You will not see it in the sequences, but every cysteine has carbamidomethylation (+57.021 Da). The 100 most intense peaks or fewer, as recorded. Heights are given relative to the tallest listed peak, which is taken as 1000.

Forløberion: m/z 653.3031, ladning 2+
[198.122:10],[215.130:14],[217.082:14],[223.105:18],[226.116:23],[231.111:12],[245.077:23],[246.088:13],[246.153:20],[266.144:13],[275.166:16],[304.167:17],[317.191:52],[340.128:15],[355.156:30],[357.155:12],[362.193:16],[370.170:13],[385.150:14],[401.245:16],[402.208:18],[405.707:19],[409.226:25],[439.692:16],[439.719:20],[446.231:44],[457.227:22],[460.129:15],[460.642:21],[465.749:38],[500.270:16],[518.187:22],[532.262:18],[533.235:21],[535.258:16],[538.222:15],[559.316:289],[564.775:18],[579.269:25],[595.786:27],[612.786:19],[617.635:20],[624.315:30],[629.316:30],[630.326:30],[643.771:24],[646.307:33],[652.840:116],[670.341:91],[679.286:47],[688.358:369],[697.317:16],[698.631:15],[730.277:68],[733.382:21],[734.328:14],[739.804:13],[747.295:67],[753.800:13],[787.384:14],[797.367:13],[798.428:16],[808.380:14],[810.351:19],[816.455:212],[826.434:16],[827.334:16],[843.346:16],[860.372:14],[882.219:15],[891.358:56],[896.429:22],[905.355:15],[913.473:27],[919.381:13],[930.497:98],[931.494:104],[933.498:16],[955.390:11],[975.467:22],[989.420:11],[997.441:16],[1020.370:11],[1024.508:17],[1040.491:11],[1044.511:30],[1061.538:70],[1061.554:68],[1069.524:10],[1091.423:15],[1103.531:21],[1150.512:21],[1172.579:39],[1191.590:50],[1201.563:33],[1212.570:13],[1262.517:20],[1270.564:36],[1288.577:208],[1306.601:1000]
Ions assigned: a2 217.082, b2 245.077, y2 246.153, y3 317.191, y4 446.231, y8 2+ 465.749, int. KEIE 500.270, y5 559.316, y10 2+ 595.786, y6-H2O 670.341, y6 688.358, b6-NH3 730.277, b6 747.295, y7-H2O 798.428, y7 816.455, b7-NH3 843.346, b7 860.372, y8-NH3 913.473, y8 930.497, y8 iso1 931.494, b8 989.420, y9-NH3 1044.511, y9 1061.538, y10-H2O 1172.579
Match: DEMNKEIEAAR
Conf.: firm, 99%
Elemental formula: C52H88N16O21S; Calculated monoisotopic mass: 1304.6031 Da; Precursor mass error: -8.7 ppm; Intensity explained: 39%; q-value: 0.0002; Organism: Mus musculus; Observed mass: 1304.592 Da; Residues the ladder does not order: A10-R11

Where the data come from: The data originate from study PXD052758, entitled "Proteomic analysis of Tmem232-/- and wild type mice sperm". Sampled organism(s): Mus musculus. Sperm lysed in 8 M urea with protease inhibitors, sonicated, BCA-quantified, trypsin-digested, TMT-labelled; UPLC coupled to timsTOF Pro; MaxQuant search against UniProt mouse. Proteolysis: trypsin. Which instrument? timsTOF Pro. Note that fragments of known charge are reported as if singly charged.